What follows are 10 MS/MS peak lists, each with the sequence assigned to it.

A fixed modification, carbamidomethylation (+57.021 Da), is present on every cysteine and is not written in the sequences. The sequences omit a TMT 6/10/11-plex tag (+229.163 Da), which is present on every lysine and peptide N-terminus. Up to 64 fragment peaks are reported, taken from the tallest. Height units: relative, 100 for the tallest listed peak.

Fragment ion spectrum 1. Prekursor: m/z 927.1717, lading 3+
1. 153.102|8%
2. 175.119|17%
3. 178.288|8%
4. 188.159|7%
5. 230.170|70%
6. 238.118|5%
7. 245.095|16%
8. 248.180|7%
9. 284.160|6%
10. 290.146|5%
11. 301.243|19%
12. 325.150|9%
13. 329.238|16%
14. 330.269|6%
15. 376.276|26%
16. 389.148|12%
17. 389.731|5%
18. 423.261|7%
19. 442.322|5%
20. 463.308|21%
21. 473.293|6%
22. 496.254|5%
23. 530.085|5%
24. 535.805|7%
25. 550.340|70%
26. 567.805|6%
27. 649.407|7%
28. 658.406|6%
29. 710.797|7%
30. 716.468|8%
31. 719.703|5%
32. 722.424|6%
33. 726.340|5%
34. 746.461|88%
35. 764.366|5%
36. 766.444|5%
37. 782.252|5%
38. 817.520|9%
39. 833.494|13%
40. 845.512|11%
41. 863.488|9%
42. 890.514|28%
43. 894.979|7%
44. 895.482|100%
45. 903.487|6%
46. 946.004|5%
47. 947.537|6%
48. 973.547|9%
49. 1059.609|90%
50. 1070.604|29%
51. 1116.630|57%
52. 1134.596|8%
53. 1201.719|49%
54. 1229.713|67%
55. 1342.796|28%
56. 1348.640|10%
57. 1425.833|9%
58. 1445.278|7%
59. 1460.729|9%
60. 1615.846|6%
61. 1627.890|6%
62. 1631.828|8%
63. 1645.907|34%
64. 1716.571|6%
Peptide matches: {"EKEVDGLLTSDPM(ox)GSPVSSK": 0.99}
Elemental formula: C111[13C]12H206N25[15N]3O41S
Theoretical neutral mass: 2778.4930 Da
Assignments: 230.170 (cleaved tag) | 245.095 (int PM(ox)) | 284.160 (int SPV) | 376.276 (y1) | 389.148 (int PM(ox)GS) | 423.261 (b3²⁺) | 463.308 (y2) | 535.805 (y9-CH4SO²⁺) | 550.340 (y3) | 567.805 (y9²⁺) | 649.407 (y4) | 716.468 (b2) | 722.424 (b9²⁺) | 746.461 (y5) | 817.520 (a3) | 833.494 (y6) | 845.512 (b3) | 890.514 (y7) | 973.547 (y8-CH4SO) | 1059.609 (b5) | 1070.604 (y9-CH4SO) | 1116.630 (b6) | 1134.596 (y9) | 1201.719 (a7) | 1229.713 (b7) | 1342.796 (b8) | 1425.833 (b9-H2O) | 1627.890 (b11-H2O) | 1645.907 (b11)

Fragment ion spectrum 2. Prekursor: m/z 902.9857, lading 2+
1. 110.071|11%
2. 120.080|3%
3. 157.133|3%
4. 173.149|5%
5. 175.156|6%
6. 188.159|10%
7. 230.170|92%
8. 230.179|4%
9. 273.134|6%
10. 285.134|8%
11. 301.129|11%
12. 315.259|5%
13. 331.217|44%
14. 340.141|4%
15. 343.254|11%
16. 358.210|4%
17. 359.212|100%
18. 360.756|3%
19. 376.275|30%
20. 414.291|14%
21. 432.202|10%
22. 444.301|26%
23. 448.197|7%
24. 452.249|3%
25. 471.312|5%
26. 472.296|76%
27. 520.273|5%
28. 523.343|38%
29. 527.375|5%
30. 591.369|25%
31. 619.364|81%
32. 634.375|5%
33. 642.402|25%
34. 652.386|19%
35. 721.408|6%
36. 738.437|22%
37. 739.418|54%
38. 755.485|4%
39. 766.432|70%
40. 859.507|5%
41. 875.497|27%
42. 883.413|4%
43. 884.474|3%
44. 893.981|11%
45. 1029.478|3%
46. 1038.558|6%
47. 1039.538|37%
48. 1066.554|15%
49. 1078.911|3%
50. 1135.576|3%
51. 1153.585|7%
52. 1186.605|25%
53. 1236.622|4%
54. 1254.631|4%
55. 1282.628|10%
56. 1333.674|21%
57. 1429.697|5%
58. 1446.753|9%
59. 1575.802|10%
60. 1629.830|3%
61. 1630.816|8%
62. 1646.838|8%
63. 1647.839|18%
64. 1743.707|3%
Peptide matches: {"EIFFHYSEFK": 0.99}
Elemental formula: C83[13C]8H127N15[15N]2O21
Theoretical neutral mass: 1803.9602 Da
Assignments: 110.071 (imm(H)) | 120.080 (imm(F)) | 230.170 (cleaved tag) | 273.134 (int HY-CO) | 285.134 (int FH) | 301.129 (int HY) | 331.217 (a1) | 359.212 (b1) | 376.275 (y1) | 432.202 (int FFH) | 444.301 (a2) | 448.197 (int FHY) | 452.249 (b5²⁺) | 472.296 (b2) | 520.273 (y6²⁺) | 523.343 (y2) | 591.369 (a3) | 619.364 (b3) | 634.375 (y3-H2O) | 652.386 (y3) | 721.408 (y4-H2O) | 738.437 (a4) | 739.418 (y4) | 766.432 (b4) | 884.474 (y5-H2O) | 893.981 (parent-H2O²⁺) | 1038.558 (a6) | 1039.538 (y6) | 1066.554 (b6) | 1135.576 (b7-H2O) | 1153.585 (b7) | 1186.605 (y7) | 1254.631 (a8) | 1282.628 (b8) | 1333.674 (y8) | 1429.697 (b9) | 1446.753 (y9)

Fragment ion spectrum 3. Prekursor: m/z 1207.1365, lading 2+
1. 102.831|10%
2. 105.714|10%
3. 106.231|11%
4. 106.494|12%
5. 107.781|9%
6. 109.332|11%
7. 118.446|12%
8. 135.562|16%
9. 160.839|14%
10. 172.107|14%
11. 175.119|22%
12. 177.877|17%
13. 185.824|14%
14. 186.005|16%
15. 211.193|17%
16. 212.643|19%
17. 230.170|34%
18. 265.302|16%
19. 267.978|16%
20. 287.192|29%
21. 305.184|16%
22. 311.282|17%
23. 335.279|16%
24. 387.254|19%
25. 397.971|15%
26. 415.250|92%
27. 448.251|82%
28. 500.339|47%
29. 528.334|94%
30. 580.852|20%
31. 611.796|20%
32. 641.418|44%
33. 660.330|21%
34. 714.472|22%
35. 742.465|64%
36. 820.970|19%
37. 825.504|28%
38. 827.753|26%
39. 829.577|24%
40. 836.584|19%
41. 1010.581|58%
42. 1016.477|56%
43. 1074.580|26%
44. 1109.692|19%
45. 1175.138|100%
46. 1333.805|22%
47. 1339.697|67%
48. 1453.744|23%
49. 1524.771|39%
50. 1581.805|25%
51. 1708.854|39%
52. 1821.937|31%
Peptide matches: {"GQILTM(ox)ANPIIGNGGAPDTTAR": 0.99}
Elemental formula: C99[13C]4H174N29[15N]O34S
Theoretical neutral mass: 2412.2634 Da
Assignments: 175.119 (y1) | 230.170 (cleaved tag) | 287.192 (b1) | 387.254 (a2) | 415.250 (b2) | 448.251 (y4) | 500.339 (a3) | 528.334 (b3) | 641.418 (b4) | 660.330 (y6) | 714.472 (a5) | 742.465 (b5) | 825.504 (b6-CH4SO) | 1010.581 (b8-CH4SO) | 1016.477 (y11) | 1074.580 (b8) | 1175.138 (parent-CH4SO²⁺) | 1333.805 (b11-CH4SO) | 1339.697 (y14) | 1453.744 (y15) | 1524.771 (y16) | 1708.854 (y18-CH4SO) | 1821.937 (y19-CH4SO)

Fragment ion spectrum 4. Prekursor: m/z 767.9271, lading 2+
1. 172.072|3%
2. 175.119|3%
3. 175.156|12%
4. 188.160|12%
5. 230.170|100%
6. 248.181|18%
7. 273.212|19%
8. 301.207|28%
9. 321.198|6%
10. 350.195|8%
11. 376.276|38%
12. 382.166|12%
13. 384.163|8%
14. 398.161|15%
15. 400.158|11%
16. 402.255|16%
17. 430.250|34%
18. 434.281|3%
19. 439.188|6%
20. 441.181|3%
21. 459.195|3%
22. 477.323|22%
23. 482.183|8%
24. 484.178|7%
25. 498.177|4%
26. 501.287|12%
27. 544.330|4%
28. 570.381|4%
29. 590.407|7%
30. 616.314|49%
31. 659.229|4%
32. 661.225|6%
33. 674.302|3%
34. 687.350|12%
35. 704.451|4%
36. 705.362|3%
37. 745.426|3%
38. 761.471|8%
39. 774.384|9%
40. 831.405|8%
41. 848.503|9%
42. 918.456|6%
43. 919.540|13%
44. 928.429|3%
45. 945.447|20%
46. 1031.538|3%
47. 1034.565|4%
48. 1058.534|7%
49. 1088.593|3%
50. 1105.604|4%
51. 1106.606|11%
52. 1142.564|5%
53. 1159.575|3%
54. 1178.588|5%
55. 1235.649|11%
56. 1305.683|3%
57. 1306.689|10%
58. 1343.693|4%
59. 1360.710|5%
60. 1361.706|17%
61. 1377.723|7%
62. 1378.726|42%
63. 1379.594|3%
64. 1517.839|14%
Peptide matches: {"AEADASGNLTK": 0.99}
Elemental formula: C59[13C]8H113N15[15N]2O23
Theoretical neutral mass: 1533.8404 Da
Assignments: 172.072 (int GN) | 230.170 (cleaved tag) | 273.212 (a1) | 301.207 (b1) | 376.276 (y1) | 402.255 (a2) | 430.250 (b2) | 477.323 (y2) | 501.287 (b3) | 590.407 (y3) | 616.314 (b4) | 687.350 (b5) | 704.451 (y4) | 761.471 (y5) | 774.384 (b6) | 831.405 (b7) | 848.503 (y6) | 919.540 (y7) | 928.429 (b8-NH3) | 945.447 (b8) | 1034.565 (y8) | 1058.534 (b9) | 1105.604 (y9) | 1159.575 (b10)

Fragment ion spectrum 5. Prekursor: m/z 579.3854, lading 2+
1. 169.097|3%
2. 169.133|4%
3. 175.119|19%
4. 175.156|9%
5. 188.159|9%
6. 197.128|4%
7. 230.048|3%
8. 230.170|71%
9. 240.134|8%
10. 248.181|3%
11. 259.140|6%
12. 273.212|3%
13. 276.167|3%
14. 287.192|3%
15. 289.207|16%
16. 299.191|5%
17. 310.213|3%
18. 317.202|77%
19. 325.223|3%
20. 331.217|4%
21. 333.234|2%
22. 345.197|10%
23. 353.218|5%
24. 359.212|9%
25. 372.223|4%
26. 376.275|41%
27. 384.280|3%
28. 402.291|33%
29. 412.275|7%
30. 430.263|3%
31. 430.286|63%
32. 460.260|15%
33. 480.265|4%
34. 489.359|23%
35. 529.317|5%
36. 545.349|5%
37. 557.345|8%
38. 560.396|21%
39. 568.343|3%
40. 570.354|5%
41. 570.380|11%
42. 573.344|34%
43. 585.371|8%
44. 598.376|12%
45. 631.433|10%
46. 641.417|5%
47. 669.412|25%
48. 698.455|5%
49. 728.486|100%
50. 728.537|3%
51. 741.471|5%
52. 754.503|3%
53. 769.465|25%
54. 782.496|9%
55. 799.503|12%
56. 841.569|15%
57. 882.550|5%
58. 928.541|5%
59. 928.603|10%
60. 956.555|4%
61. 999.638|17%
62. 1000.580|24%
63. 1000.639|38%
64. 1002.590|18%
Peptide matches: {"SLPAALK": 0.99}
Elemental formula: C48[13C]8H98N10[15N]2O13
Theoretical neutral mass: 1156.7585 Da
Assignments: 169.097 (int PA) | 230.170 (cleaved tag) | 240.134 (int PAA) | 289.207 (a1) | 317.202 (b1) | 353.218 (int LPAA) | 376.275 (y1) | 402.291 (a2) | 412.275 (b2-H2O) | 430.286 (b2) | 489.359 (y2) | 560.396 (y3) | 570.380 (parent-H2O²⁺) | 598.376 (b4) | 631.433 (y4) | 641.417 (a5) | 669.412 (b5) | 728.486 (y5) | 754.503 (a6) | 782.496 (b6) | 841.569 (y6)

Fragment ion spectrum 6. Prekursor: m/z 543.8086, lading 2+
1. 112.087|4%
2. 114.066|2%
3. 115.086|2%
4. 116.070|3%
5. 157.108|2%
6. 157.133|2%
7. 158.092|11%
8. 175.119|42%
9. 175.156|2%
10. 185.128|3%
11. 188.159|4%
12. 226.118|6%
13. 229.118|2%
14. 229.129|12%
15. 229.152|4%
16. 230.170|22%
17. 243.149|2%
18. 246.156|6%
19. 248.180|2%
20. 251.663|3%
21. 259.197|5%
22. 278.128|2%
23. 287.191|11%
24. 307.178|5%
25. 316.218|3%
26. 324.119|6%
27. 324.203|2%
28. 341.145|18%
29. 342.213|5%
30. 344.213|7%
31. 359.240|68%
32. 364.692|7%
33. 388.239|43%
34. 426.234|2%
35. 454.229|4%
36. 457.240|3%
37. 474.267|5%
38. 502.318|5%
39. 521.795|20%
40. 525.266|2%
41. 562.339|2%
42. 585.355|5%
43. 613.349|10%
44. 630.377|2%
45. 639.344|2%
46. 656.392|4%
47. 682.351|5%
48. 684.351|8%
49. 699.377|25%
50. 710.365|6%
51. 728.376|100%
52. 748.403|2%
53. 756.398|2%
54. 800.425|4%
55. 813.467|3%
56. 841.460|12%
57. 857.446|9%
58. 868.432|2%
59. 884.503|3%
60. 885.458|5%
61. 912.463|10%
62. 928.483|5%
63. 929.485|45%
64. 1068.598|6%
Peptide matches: {"GTPQDLAR": 0.99}
Elemental formula: C43[13C]4H80N13[15N]O15
Theoretical neutral mass: 1085.6032 Da
Assignments: 112.087 (imm(R-NH3)) | 157.108 (y1-H2O) | 157.133 (int LA-CO) | 158.092 (y1-NH3) | 175.119 (y1) | 185.128 (int LA) | 226.118 (int PQ) | 229.118 (int DL) | 229.129 (y2-NH3) | 230.170 (cleaved tag) | 246.156 (y2) | 259.197 (a1) | 287.191 (b1) | 341.145 (int PQD) | 342.213 (y3-NH3) | 359.240 (y3) | 388.239 (b2) | 454.229 (int PQDL) | 457.240 (y4-NH3) | 474.267 (y4) | 525.266 (int PQDLA) | 585.355 (a4) | 613.349 (b4) | 682.351 (y6-NH3) | 699.377 (y6) | 710.365 (b5-H2O) | 728.376 (b5) | 800.425 (y7) | 813.467 (a6) | 841.460 (b6)

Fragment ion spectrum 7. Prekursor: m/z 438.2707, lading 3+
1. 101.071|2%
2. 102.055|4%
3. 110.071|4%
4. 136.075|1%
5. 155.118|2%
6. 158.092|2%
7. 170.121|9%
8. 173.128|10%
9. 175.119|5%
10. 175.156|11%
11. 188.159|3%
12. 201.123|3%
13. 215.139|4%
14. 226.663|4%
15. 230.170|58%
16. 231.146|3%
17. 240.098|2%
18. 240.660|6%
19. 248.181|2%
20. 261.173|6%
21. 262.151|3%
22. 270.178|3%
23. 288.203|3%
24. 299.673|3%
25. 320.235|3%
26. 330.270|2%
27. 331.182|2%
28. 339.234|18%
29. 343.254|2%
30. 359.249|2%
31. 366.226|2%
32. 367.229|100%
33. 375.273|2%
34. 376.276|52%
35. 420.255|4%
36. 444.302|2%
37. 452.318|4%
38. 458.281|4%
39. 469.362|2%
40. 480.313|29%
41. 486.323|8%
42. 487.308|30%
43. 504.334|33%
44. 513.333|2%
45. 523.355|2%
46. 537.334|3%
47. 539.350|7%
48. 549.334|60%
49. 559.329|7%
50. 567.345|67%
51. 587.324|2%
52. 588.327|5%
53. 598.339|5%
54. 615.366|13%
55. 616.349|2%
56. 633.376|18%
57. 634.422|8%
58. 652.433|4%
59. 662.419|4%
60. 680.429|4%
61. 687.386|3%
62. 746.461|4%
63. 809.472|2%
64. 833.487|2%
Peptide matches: {"HLSLEQK": 0.99}
Elemental formula: C53[13C]8H103N13[15N]2O16
Theoretical neutral mass: 1311.7916 Da
Assignments: 101.071 (imm(Q)) | 102.055 (imm(E)) | 110.071 (imm(H)) | 173.128 (int LS-CO) | 201.123 (int LS) | 230.170 (cleaved tag) | 240.660 (b2²⁺) | 339.234 (a1) | 359.249 (y1-NH3) | 367.229 (b1) | 376.276 (y1) | 452.318 (a2) | 480.313 (b2) | 486.323 (y2-H2O) | 487.308 (y2-NH3) | 504.334 (y2) | 539.350 (a3) | 549.334 (b3-H2O) | 567.345 (b3) | 615.366 (y3-H2O) | 616.349 (y3-NH3) | 633.376 (y3) | 652.433 (a4) | 662.419 (b4-H2O) | 680.429 (b4) | 746.461 (y4) | 809.472 (b5) | 833.487 (y5)

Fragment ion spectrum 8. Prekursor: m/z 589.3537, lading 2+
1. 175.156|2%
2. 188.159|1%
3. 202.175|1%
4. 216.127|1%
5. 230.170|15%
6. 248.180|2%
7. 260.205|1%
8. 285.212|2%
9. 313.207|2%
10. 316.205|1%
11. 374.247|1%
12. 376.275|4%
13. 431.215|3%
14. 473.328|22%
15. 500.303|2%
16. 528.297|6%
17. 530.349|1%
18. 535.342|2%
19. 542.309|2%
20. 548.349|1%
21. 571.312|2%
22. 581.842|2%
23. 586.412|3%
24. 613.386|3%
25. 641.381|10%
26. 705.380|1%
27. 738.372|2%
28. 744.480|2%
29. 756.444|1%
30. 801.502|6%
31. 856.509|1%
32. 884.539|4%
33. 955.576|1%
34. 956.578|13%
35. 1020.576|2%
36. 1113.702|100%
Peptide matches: {"M(ox)GGTLPK": 0.99}
Elemental formula: C46[13C]8H94N10[15N]2O14S
Theoretical neutral mass: 1176.6942 Da
Assignments: 230.170 (cleaved tag) | 376.275 (y1) | 473.328 (y2) | 528.297 (b4-CH4SO) | 586.412 (y3) | 641.381 (b5-CH4SO) | 705.380 (b5) | 744.480 (y5) | 801.502 (y6)

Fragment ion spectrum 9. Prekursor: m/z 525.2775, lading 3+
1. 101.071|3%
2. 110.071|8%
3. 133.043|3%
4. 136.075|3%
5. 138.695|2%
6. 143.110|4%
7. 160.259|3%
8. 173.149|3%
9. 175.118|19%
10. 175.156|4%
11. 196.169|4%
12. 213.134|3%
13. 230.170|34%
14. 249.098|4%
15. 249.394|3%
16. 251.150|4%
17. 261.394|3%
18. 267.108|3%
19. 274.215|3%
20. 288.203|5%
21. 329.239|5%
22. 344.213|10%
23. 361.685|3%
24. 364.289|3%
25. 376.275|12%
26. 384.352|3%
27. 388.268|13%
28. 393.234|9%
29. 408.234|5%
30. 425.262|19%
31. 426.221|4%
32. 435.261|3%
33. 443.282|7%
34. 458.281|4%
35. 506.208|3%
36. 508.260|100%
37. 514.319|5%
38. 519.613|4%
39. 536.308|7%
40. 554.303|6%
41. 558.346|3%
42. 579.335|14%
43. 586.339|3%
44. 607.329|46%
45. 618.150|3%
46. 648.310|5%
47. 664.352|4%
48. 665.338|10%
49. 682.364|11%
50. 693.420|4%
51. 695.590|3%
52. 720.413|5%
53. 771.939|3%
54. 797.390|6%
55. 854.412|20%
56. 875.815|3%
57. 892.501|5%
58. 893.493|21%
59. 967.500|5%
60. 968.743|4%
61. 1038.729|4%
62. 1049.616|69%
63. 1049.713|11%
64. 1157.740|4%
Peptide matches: {"YDVIGDQEHLR": 0.99}
Elemental formula: C66[13C]4H109N18[15N]O22
Theoretical neutral mass: 1572.8099 Da
Assignments: 101.071 (imm(Q)) | 110.071 (imm(H)) | 136.075 (imm(Y)) | 175.118 (y1) | 213.134 (y3²⁺) | 230.170 (cleaved tag) | 249.098 (int EH-H2O) | 251.150 (int HL) | 267.108 (int EH) | 288.203 (y2) | 393.234 (b1) | 408.234 (y3-NH3) | 425.262 (y3) | 508.260 (b2) | 554.303 (y4) | 579.335 (a3) | 607.329 (b3) | 664.352 (y5-H2O) | 665.338 (y5-NH3) | 682.364 (y5) | 720.413 (b4) | 797.390 (y6) | 854.412 (y7) | 967.500 (y8)

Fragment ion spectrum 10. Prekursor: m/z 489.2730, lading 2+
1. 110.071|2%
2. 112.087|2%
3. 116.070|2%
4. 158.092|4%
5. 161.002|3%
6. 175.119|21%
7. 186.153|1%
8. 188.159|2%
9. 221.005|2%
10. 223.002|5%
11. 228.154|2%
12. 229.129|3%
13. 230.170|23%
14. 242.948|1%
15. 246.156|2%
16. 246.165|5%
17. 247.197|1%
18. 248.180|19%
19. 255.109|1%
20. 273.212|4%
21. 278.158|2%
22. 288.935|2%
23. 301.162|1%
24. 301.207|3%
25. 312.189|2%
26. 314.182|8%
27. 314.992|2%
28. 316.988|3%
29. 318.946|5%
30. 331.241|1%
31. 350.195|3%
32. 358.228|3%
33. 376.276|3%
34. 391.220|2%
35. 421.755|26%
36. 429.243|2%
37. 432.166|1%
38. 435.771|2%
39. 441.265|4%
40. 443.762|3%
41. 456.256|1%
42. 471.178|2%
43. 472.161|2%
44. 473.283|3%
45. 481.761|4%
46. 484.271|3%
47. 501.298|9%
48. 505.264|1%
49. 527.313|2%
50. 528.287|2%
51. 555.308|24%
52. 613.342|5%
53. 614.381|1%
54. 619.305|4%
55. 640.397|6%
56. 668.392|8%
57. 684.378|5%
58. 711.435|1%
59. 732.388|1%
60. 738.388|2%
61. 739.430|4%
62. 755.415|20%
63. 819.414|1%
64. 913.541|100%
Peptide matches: {"AGM(ox)NIAR": 0.90}
Elemental formula: C37[13C]4H73N12[15N]O12S
Theoretical neutral mass: 976.5327 Da
Assignments: 112.087 (imm(R-NH3)) | 158.092 (y1-NH3) | 175.119 (y1) | 229.129 (y2-NH3) | 230.170 (cleaved tag) | 246.156 (y2) | 273.212 (a1) | 301.207 (b1) | 358.228 (b2) | 441.265 (b3-CH4SO) | 456.256 (y4-NH3) | 473.283 (y4) | 505.264 (b3) | 555.308 (b4-CH4SO) | 613.342 (y6-CH4SO) | 619.305 (b4) | 668.392 (b5-CH4SO) | 732.388 (b5) | 739.430 (b6-CH4SO)

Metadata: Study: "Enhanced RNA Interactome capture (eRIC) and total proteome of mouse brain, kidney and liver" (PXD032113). Taxonomy: Mus musculus. Proteins were proteolysed with trypsin. The instrument in this experiment was Orbitrap Fusion Lumos.